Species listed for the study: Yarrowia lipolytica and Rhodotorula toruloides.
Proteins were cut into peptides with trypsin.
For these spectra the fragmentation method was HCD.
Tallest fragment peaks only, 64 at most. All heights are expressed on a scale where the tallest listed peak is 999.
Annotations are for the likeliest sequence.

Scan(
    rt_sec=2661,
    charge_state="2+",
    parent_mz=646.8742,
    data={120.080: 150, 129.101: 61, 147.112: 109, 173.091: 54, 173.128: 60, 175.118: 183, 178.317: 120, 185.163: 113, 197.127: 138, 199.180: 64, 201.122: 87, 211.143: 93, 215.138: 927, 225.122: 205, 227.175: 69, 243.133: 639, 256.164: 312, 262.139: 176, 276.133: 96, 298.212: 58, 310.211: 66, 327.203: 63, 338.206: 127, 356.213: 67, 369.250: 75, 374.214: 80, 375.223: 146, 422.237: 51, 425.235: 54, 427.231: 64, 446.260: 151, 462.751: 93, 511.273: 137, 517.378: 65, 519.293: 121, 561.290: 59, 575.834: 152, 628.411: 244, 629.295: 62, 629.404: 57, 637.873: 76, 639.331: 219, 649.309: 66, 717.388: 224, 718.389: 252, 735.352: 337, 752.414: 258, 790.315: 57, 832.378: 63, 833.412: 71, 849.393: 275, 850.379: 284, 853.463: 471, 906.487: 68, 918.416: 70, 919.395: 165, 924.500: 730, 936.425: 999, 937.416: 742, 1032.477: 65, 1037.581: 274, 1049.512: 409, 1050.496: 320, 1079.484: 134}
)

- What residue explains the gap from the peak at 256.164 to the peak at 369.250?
  Peak-to-peak difference 113.086; matches leucine or isoleucine (L/I), residue mass 113.084.

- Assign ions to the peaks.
  924.500  y8
853.463  y7
256.164  b3
1037.581  y9
752.414  y6
639.331  y5
175.118  y1
575.834  y10^2+
511.273  y4
519.293  y9^2+
462.751  y8^2+
374.214  y3
637.873  precursor-H2O^2+
369.250  b4
906.487  y8-H2O
427.231  y7^2+
298.212  int ALL

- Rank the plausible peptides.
  AALLATIQHQAR
Certainty: high, 99%

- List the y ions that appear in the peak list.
  y1, y3, y4, y5, y6, y7, y8, y9 and y10.

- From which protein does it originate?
  RHTO0S04e01662g1_1 (RHTO0S_04e01662g, A0A061AUS2, Rhodotorula toruloides), residues 86 to 97; the same sequence is also encoded elsewhere (other genes: 1).

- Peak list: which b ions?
  b3 and b4.

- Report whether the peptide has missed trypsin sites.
  Zero missed sites.